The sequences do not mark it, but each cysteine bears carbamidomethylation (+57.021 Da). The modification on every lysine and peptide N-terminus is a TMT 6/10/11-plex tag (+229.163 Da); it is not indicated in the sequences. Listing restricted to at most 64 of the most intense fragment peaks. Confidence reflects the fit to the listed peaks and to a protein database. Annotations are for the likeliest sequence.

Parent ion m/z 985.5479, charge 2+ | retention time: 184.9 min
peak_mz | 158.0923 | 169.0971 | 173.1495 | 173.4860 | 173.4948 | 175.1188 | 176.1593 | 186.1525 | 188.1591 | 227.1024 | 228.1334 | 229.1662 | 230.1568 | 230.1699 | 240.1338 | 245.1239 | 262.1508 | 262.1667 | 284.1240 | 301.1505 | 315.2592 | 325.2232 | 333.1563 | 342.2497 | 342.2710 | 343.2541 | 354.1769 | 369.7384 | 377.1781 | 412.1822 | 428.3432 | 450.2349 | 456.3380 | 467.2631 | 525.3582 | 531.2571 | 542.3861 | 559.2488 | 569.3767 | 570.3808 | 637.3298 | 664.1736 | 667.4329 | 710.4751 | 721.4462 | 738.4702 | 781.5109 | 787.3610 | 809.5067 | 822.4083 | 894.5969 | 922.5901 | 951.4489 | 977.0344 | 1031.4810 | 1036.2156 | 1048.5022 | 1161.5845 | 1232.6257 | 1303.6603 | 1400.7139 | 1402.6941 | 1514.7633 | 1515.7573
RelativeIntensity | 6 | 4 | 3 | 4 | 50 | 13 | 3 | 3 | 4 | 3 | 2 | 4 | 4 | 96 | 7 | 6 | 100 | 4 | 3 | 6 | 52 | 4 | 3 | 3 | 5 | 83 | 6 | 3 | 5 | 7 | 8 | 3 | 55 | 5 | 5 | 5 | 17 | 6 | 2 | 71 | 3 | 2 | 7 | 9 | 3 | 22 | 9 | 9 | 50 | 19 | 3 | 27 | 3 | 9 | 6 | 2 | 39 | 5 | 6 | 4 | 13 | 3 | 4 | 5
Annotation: 175.1188: y1 +R, 262.1508: y2 +S, 377.1781: y3 +D, 637.3298: y5 +FI, 822.4083: y7 +GQ, 951.4489: y8 +E, 1048.5022: y9 +P, 1161.5845: y10 +I, 1232.6257: y11 +A, 1303.6603: y12 +A, 1400.7139: y13 +P, 1514.7633: y14 +N, 343.2541: b1 +I, 456.3380: b2 +L, 570.3808: b3 +N, 667.4329: b4 +P, 738.4702: b5 +A, 809.5067: b6 +A, 922.5901: b7 +I, 158.0923: y1-NH3, 245.1239: y2-NH3, 1031.4810: y9-NH3, 721.4462: b5-NH3, 315.2592: a1, 428.3432: a2, 542.3861: a3, 710.4751: a5, 781.5109: a6, 894.5969: a7, 977.0344: parent-NH3 2+, 169.0971: internal PA, 227.1024: internal PE, 228.1334: internal LN, 240.1338: internal PAA, 284.1240: internal PEG, 333.1563: internal GQF, 354.1769: internal NPAA, 412.1822: internal PEGQ, 559.2488: internal PEGQF, 230.1699: cleaved tag, 1515.7573: y14 isotope
Top candidate: ILNPAAIPEGQFIDSR
Match confidence: very strong
Other candidates: none close
Molecular formula: C86[13C]4H145N22[15N]O26 | Error: -1.2 ppm | Backbone bonds with an ion: 13 of 15 | Observed mass: 1969.081 Da | Order not fixed by the main ion series: G10-Q11, F12-I13

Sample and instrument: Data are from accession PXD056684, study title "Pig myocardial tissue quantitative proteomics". The sample analysed here came from Sus scrofa domesticus. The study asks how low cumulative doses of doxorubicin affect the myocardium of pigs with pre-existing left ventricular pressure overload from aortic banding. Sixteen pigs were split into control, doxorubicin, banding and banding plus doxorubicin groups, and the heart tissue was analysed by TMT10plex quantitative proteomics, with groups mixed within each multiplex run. Conditions of this sample: strain: Large White; material: myocardial tissue. Protease: trypsin. Instrument: Orbitrap Fusion (fragmentation by HCD).